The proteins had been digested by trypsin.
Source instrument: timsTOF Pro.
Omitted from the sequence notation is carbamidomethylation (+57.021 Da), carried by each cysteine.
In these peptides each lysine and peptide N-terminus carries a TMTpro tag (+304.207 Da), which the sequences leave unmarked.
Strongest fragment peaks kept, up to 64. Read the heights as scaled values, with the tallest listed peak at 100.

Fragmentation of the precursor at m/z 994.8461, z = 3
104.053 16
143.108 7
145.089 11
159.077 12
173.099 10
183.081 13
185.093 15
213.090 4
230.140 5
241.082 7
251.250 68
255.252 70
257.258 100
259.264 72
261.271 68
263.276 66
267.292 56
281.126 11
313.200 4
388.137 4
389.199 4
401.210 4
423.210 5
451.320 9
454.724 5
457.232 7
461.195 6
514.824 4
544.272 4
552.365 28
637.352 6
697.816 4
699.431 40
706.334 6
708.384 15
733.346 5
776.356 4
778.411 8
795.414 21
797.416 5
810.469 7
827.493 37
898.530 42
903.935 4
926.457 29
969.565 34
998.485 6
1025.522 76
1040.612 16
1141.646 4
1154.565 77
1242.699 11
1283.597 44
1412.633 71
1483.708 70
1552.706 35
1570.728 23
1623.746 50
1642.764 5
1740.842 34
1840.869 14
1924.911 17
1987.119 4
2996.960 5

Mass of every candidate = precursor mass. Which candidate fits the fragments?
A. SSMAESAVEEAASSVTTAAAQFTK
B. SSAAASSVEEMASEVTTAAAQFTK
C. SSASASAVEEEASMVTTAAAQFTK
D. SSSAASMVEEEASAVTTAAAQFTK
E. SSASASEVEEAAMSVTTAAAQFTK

Which one? D, SSSAASMVEEEASAVTTAAAQFTK. Series b and y, matched ions: 10 for A, 10 for B, 13 for C, 20 for D and 13 for E.

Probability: 0.99
Fragment matches: 104.053: imm M, 159.077: int SA, 388.137: int EEE, 451.320: y1, 552.365: y2, 637.352: b4, 699.431: y3, 708.384: b5, 795.414: b6, 810.469: y4-NH3, 827.493: y4, 898.530: y5, 926.457: b7, 969.565: y6, 1025.522: b8, 1040.612: y7, 1141.646: y8, 1154.565: b9, 1242.699: y9, 1283.597: b10, 1412.633: b11, 1483.708: b12, 1552.706: b13-H2O, 1570.728: b13, 1623.746: b14-H2O, 1740.842: b15, 1924.911: b17-H2O